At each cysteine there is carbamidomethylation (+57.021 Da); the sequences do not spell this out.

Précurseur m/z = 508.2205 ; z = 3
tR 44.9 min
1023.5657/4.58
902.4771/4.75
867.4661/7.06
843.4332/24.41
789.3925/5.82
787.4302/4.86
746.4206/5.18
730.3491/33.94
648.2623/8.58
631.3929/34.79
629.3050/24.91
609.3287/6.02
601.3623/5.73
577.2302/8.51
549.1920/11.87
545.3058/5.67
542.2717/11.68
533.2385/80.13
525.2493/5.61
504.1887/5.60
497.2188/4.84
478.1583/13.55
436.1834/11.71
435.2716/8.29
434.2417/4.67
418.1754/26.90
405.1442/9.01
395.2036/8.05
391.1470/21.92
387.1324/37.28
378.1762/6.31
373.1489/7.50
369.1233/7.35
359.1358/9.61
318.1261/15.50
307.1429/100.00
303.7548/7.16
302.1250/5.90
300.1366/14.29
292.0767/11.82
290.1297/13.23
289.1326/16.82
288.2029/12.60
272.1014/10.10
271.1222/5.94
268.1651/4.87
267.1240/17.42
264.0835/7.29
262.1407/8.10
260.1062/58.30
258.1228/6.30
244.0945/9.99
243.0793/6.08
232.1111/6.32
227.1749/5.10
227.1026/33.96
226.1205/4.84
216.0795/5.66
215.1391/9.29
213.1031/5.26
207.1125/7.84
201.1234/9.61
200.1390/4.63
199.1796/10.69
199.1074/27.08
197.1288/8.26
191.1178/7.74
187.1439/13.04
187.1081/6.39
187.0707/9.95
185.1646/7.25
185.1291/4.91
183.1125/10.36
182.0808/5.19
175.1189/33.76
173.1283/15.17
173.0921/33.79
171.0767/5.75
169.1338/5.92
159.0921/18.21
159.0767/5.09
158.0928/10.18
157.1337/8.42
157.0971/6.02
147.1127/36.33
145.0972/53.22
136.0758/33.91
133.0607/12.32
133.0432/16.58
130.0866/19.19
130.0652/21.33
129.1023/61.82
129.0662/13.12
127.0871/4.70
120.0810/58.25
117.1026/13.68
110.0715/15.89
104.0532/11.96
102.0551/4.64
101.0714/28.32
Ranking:
#1 VCMWADQVPECK (99%)
Mods: only the fixed ones; Elemental formula: C64H99N17O20S3; Explained intensity: 41%; Observed mass: 1521.640 Da
Peak identities:
101.07	imm. Q
102.06	imm. E
104.05	imm. M
129.10	y1-H2O
130.09	y1-NH3
133.04	imm. C(cam)
147.11	y1
159.09	imm. W
232.11	a2
260.11	b2
267.12	y4²⁺
289.13	y2-H2O
307.14	y2
369.12	internal-PEC-H2O
373.15	internal-WAD
378.18	y9³⁺
387.13	internal-PEC
391.15	b3
418.18	y3-H2O
436.18	y3
478.16	internal-CMW
504.19	internal-MWAD
533.24	y4
549.19	internal-CMWA
577.23	b4
648.26	b5
Probable second peptide in the scan: TALTSFGYR (2+), giving b2 173.09, y1 175.12, y3 395.20, y4 542.27, y5 629.31, y6 730.35, y7 843.43

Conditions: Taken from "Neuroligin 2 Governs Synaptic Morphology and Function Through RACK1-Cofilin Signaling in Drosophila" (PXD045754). Sample from Drosophila melanogaster. The sample: extract: affinity pull-down. The digest was prepared with trypsin. Spectra were acquired by HCD fragmentation; the instrument was Q Exactive.